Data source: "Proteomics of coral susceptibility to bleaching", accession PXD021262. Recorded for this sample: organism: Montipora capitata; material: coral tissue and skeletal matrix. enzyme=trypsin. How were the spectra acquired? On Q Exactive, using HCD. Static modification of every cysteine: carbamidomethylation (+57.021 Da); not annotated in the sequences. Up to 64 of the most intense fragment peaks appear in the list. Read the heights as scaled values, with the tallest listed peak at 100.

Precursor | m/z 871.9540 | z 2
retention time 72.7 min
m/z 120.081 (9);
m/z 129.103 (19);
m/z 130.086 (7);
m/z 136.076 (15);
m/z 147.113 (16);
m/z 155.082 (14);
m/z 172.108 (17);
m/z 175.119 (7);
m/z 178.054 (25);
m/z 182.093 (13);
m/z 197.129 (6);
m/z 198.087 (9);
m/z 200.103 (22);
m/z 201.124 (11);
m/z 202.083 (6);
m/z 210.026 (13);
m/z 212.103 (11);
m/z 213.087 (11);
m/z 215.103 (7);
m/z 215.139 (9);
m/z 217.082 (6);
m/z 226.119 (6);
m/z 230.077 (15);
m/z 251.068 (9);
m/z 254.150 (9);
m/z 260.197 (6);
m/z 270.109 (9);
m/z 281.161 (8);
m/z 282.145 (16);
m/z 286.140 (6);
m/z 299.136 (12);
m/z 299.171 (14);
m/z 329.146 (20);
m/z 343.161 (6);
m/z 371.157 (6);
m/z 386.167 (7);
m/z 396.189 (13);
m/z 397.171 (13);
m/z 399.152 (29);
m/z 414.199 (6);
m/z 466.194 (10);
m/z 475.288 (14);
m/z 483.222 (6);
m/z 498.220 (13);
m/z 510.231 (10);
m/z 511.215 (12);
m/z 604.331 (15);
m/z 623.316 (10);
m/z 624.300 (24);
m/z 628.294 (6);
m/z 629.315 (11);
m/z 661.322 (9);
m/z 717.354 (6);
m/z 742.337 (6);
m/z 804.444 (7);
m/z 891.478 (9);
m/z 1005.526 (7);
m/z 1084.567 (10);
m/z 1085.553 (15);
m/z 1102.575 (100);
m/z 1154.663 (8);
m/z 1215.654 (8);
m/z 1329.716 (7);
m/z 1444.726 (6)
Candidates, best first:
* QAVDNLPNSSIENTLK 99%
Mass error: +5.0 ppm
Backbone bonds with an ion: 12 of 15
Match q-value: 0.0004
Residues whose order the peaks leave open: Q1-A2, S10-I11, N13-T14
What each peak is: 1102.575 y10+, 624.300 b6-NH3+, 200.103 b2+, 329.146 internal-VDN, 129.103 y1-H2O+, 172.108 a2+, 147.113 y1+, 282.145 b3-NH3+, 230.077 internal-DN, 604.331 y5+, 1085.553 y10-NH3+, 299.171 b3+, 475.288 y4+, 182.093 b2-H2O+, 397.171 b4-NH3+, 396.189 b4-H2O+, 299.136 internal-PNS, 511.215 b5-NH3+, 201.124 internal-SI, 212.103 internal-PN, 623.316 b6-H2O+, 510.231 b5-H2O+, 1084.567 y10-H2O+, 891.478 y8+, 215.139 internal-TL, 281.161 b3-H2O+, 1215.654 y11+, 804.444 y7+, 1005.526 y9+, 215.103 internal-VD, 386.167 internal-PNSS, 130.086 y1-NH3+, 1444.726 y13+, 414.199 b4+, 202.083 internal-NS, 628.294 internal-PNSSIE, 343.161 internal-DNL, 197.129 internal-TL-H2O, 260.197 y2+, 286.140 internal-AVD